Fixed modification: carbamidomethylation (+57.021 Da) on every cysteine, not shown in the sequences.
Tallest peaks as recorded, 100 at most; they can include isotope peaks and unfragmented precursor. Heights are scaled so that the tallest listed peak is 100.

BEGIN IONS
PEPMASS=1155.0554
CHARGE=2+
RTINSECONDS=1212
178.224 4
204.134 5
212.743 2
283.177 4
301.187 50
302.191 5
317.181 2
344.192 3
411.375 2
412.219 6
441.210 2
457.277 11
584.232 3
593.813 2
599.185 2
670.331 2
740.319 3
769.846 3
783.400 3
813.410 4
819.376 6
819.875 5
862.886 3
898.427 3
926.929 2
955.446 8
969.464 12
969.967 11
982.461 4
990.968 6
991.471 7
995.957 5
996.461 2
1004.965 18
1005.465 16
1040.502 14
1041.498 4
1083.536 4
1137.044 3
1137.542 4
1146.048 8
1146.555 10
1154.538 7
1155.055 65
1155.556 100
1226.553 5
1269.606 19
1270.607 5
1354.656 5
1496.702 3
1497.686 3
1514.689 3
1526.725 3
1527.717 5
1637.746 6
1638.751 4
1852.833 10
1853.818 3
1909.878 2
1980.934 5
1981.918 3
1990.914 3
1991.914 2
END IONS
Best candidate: GGLGSP[Oxidation]GP[Oxidation]KGDKGEP[Oxidation]GGP[Oxidation]GADGVPGK
Match confidence: 0.40
Neutral mass: 2308.096 Da
Matched peaks: 204.134 is y2, 301.187 is y3, 457.277 is y5, 813.410 is y9, 1040.502 is y12, 1354.656 is y15, 969.464 is y21++, 783.400 is b9, 955.446 is b11, 1083.536 is b12, 1269.606 is b14, 1496.702 is b17, 1852.833 is b21, 1004.965 is b23++, 283.177 is y3-H2O, 1990.914 is b23-H2O, 995.957 is b23-H2O++, 1146.048 is precursor-H2O++, 1155.055 is precursor++, 412.219 is P[Oxidation]GP[Oxidation]K internal, 302.191 is y3 M+1, 969.967 is y21++ M+1, 996.461 is b23-H2O++ M+1, 1005.465 is b23++ M+1, 1041.498 is y12 M+1, 1146.555 is precursor-H2O++ M+1, 1155.556 is precursor++ M+1, 1270.607 is b14 M+1, 1991.914 is b23-H2O M+1

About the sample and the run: Source species: Homo sapiens. The peptides result from digestion with trypsin. Spectra were acquired by HCD fragmentation; the instrument was Orbitrap Fusion Lumos.